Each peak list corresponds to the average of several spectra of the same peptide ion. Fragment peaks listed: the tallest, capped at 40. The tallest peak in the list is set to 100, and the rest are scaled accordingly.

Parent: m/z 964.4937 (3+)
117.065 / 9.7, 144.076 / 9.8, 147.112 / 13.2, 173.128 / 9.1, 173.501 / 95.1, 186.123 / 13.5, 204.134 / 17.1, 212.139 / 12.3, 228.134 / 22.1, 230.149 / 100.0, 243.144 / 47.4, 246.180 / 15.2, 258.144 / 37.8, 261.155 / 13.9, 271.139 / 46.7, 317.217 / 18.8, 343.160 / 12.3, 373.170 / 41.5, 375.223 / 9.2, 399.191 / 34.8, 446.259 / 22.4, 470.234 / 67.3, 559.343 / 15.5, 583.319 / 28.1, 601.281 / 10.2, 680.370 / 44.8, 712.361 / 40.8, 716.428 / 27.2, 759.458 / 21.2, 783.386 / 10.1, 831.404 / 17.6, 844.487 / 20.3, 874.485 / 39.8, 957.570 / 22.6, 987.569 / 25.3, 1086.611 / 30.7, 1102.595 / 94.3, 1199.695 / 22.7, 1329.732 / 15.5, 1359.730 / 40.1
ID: VTDTNVILSM[+15.9949]DNSRNLDLDSIIAEVK
How sure: very likely
Modifications: oxidation on M10 | Monoisotopic mass: 2890.4594 Da | Matched intensity: 24% | Protein's organism: Homo sapiens
Assignments: y1 at 147.112, y2 at 246.180, y3 at 375.223, y4 at 446.259, y5 at 559.343, y7 at 759.458, y8 at 874.485, y9 at 987.569, y10 at 1102.595, y12 at 1329.732, a2 at 173.128, internal NLD at 343.160

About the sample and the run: The sample under study is from Homo sapiens. Fragmentation by HCD.